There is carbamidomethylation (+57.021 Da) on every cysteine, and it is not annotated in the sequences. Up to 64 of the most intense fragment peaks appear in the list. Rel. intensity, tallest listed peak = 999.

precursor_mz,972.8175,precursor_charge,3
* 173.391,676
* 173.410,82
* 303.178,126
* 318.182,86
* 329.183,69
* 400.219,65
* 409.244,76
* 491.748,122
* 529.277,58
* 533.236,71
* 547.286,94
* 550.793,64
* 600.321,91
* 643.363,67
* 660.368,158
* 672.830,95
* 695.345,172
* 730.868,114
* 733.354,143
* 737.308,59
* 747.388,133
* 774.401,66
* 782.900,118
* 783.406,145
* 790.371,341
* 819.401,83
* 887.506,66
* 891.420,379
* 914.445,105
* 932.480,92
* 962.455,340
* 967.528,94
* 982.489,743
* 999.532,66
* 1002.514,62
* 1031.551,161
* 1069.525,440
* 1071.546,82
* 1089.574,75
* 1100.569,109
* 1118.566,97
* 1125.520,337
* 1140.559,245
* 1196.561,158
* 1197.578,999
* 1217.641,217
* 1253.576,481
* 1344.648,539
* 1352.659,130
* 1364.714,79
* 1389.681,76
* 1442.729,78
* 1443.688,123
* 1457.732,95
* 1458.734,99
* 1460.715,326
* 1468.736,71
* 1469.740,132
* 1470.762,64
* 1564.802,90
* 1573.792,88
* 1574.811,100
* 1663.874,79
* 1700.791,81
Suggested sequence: FRGETLDLVSVFEAVGAYATGSIDDQR
How sure: 0.99
Elemental formula: C128H198N34O44
Calculated mass: 2915.4301 Da
Precursor error: +0.2 ppm
Matched intensity: 38%
Cleavages seen: 16 of 26
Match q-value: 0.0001
Protein match: Dihydroxy-acid dehydratase (ilvD, A0A0D8FWM1)
Measured neutral mass: 2915.431 Da
Order not shown by the fragments: F1-D7, S10-V11, S22-I23, Q26-R27
Peak labels:
303.178: y2
533.236: y4
550.793: b10-H2O++
600.321: b11-H2O++
733.354: y6
747.388: b13++
774.401: b14-NH3++
782.900: b14++
783.406: b14++ M+1
790.371: y7
819.401: b7
891.420: y8
932.480: b8
962.455: y9
1031.551: b9
1100.569: b10-H2O
1125.520: y10
1196.561: y11
1217.641: b11
1253.576: y12
1352.659: y13
1364.714: b12
1458.734: precursor++
1564.802: b14
1663.874: b15

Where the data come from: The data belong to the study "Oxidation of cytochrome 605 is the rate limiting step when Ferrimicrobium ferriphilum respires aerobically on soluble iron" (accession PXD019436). The sample was obtained from Ferrimicrobium acidiphilum DSM 19497. The sample was digested using trypsin. Spectra were recorded on Orbitrap Fusion using HCD fragmentation.